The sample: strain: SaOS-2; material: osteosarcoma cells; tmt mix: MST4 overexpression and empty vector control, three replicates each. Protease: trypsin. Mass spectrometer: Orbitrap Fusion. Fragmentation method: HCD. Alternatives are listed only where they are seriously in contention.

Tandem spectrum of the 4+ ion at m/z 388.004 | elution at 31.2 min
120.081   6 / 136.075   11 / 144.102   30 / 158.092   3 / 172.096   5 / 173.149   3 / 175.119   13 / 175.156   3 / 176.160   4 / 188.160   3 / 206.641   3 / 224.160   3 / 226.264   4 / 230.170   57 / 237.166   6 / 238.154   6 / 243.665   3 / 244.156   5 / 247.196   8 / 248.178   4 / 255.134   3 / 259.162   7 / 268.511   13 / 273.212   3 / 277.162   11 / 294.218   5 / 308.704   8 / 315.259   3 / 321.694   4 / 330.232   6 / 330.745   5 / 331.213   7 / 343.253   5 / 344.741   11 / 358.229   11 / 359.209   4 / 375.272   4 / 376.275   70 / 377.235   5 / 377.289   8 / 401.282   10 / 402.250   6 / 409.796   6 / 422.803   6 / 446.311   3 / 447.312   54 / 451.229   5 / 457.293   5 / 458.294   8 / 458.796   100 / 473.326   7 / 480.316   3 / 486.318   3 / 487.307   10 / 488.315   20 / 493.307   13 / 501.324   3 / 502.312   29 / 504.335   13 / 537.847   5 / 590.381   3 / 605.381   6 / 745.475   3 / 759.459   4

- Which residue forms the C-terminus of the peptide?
  K = lysine.

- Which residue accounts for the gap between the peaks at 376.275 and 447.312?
  The gap is 71.037, which matches alanine (A), residue mass 71.037.

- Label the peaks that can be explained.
  376.275 is y_1 +K[TMT6plex], 447.312 is y_2 +A, 224.160 is y_2^2, 294.218 is b_1^2 +[TMT6plex]-K[TMT6plex], 344.741 is b_2^2 +T, 401.282 is b_3^2 +L, 458.796 is b_4^2 +D, 502.312 is b_5^2 +S, 493.307 is b_5-18^2, 230.170 is intact tag

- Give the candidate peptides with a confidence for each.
  [TMT6plex]-K[TMT6plex]TLDSVAK[TMT6plex]
Estimated probability: 99%
Next best: -

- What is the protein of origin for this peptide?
  Prelamin-A/C (LMNA, P02545), residues 90 to 97.